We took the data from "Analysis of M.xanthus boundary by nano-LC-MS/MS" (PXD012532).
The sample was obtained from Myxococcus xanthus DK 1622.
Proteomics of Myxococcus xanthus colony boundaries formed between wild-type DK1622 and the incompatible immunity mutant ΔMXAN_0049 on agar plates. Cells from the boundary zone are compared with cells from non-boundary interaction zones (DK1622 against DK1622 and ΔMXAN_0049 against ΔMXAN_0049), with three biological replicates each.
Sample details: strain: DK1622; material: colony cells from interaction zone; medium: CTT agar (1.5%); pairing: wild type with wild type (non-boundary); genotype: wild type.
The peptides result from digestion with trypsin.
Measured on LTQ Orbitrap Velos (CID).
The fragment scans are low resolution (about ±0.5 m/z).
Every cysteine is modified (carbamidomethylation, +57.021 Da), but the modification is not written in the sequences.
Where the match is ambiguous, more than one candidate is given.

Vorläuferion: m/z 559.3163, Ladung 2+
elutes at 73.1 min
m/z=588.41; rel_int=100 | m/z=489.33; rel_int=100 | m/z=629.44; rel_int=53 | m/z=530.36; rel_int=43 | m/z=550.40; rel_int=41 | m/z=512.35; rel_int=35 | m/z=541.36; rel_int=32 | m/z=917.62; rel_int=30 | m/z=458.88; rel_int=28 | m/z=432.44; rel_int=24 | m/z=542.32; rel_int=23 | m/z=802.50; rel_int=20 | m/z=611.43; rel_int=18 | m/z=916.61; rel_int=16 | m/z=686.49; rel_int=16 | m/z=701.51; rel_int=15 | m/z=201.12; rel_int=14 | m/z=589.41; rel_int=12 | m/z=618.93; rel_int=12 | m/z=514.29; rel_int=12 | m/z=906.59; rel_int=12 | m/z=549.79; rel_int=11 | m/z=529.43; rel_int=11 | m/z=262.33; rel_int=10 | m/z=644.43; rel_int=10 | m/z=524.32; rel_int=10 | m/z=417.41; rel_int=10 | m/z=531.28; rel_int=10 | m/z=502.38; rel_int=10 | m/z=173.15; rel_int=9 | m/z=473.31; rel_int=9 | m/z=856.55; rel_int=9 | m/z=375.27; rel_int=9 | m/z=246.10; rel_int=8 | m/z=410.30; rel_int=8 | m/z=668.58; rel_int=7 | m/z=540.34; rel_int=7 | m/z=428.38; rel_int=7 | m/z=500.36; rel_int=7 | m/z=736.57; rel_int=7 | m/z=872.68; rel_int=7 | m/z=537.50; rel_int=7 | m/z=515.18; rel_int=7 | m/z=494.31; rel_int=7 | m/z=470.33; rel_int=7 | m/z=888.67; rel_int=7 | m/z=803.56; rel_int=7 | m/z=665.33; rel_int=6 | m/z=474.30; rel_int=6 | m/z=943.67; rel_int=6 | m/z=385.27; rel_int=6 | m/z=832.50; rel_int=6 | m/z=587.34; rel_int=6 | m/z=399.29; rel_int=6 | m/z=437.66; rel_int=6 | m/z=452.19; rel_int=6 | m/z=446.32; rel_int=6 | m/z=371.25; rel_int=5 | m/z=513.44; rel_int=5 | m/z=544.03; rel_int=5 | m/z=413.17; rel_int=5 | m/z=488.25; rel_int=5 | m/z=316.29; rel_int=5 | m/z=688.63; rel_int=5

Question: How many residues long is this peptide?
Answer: The peptide is 11 residues long.

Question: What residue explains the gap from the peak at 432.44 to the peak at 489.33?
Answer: gap=56.89; residue=glycine (G); residue mass=57.02

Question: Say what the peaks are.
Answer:
y2 +SR: 262.33
y3 +L: 375.27
y4 +G: 432.44
y5 +G: 489.33
y6 +V: 588.41
y7 +L: 701.51
y8 +T: 802.50
y9 +D: 917.62
b2 +SL: 201.12
b3 +D: 316.29
b4 +T: 417.41
b5 +L: 530.36
b6 +V: 629.44
b7 +G: 686.49
b9 +GL: 856.55
b10 +S: 943.67
b4-H2O: 399.29
b5-H2O: 512.35
b6-H2O: 611.43
b7-H2O: 668.58
a2: 173.15
a5: 502.38
parent-H2O 2+: 550.40
b5-H2O isotope: 513.44
b5 isotope: 531.28
y6 isotope: 589.41
y8 isotope: 803.56

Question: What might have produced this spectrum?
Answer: SLDTLVGGLSR - 99%

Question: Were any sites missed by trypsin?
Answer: No site was missed.